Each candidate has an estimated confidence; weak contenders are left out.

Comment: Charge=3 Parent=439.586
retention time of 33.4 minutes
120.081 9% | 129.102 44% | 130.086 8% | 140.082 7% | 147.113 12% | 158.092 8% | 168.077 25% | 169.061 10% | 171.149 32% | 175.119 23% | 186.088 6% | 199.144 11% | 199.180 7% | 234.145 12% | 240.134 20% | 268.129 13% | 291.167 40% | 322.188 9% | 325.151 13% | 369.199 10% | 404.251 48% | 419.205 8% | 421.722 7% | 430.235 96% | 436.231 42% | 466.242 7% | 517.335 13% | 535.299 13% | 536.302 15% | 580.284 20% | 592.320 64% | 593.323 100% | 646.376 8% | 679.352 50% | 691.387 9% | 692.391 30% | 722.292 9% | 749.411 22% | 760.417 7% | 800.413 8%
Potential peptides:
1. VKETVNEIIGSK [0.99]
Modified residues: none | Molecular formula: C57H101N15O20 | Calculated mass: 1315.7347 Da | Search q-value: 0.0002 | Protein: Cyanobacterial aminoacyl-tRNA synthetase CAAD domain-containing protein (KIW84_045588, A0A9D4XJG1) | Precursor neutral mass: 1315.736 Da
Peak identities:
120.081 9% unknown | 129.102 44% y1-H2O+ | 130.086 8% y1-NH3+ | 140.082 7% unknown | 147.113 12% y1+ | 158.092 8% unknown | 168.077 25% unknown | 169.061 10% unknown | 171.149 32% unknown | 175.119 23% unknown | 186.088 6% unknown | 199.144 11% unknown | 199.180 7% unknown | 234.145 12% y2+ | 240.134 20% unknown | 268.129 13% unknown | 291.167 40% y3+ | 322.188 9% unknown | 325.151 13% unknown | 369.199 10% unknown | 404.251 48% y4+ | 419.205 8% unknown | 421.722 7% unknown | 430.235 96% unknown | 436.231 42% unknown | 466.242 7% unknown | 517.335 13% y5+ | 535.299 13% unknown | 536.302 15% unknown | 580.284 20% unknown | 592.320 64% unknown | 593.323 100% unknown | 646.376 8% y6+ | 679.352 50% unknown | 691.387 9% unknown | 692.391 30% unknown | 722.292 9% unknown | 749.411 22% unknown | 760.417 7% y7+ | 800.413 8% b7+
Probable second peptide in the scan: QGVGVNFR (2+, m/z 438.74): y1+ 175.12, b2+ 186.09, y2+ 322.19, y3+ 436.23, y4+ 535.30, y5+ 592.32, y6+ 691.39

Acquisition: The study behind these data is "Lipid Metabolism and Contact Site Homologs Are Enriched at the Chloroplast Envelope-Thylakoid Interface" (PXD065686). Taxonomy: Lathyrus oleraceus. The study asks how lipids move from the chloroplast envelope to the thylakoid membrane, testing for direct membrane contacts. Pea chloroplast membranes were split into inner envelope and thylakoid fractions and then separated on continuous sucrose gradients. Serial gradient fractions were profiled by proteomics to find proteins enriched in an intermediate-density membrane population. Recorded for this sample: material: chloroplast membrane fraction; extract: sucrose gradient membrane fraction, in-gel tryptic digest. Peptides were generated by digestion with trypsin. Run on Orbitrap Eclipse.